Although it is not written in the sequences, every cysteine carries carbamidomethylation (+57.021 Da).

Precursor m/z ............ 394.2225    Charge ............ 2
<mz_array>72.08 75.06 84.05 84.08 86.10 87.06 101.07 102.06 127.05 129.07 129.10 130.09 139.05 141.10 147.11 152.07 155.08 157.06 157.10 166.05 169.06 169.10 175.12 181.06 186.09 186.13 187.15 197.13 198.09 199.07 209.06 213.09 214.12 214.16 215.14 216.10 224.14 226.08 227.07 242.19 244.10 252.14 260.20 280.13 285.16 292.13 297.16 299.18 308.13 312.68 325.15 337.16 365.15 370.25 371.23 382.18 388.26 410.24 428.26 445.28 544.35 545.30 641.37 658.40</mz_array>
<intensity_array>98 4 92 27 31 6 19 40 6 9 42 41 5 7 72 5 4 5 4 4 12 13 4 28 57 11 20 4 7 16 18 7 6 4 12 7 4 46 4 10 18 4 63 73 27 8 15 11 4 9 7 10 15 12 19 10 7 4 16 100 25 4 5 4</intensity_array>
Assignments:
147.11  y1
260.20  y2
388.26  y3
445.28  y4
544.35  y5
658.40  y6
244.10  b2
129.10  y1-H2O
130.09  y1-NH3
242.19  y2-H2O
370.25  y3-H2O
371.23  y3-NH3
428.26  y4-NH3
641.37  y6-NH3
226.08  b2-H2O
227.07  b2-NH3
325.15  b3-H2O
382.18  b4-H2O
102.06  a1
216.10  a2
157.10  internal VG
186.09  internal GQ
186.13  internal NV-CO
214.12  internal NV
285.16  internal VGQ
299.18  internal GQL
72.08  imm(V)
84.05  imm(E-H2O)
84.08  imm(K-NH3)
86.10  imm(L/I)
87.06  imm(N)
101.07  imm(Q)
First choice: ENVGQLK, 99%
Modifications: none | Calculated monoisotopic mass: 786.4236 Da | Intensity explained: 73% | Protein: Alpha-ketoglutarate-dependent sulfonate dioxygenase (JLP1, Q12358) | Location: 108-114 | Precursor neutral mass: 786.430 Da | Order taken from the database: none

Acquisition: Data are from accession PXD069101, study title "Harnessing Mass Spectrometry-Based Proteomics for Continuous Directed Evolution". This sample is of Saccharomyces cerevisiae origin. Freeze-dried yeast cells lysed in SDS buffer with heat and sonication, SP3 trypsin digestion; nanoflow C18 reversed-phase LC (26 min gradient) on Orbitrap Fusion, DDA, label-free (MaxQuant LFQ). Sample conditions: method: nano C18 LC, Orbitrap Fusion DDA, label-free. Proteolysis was carried out with trypsin. The fragmentation method was HCD.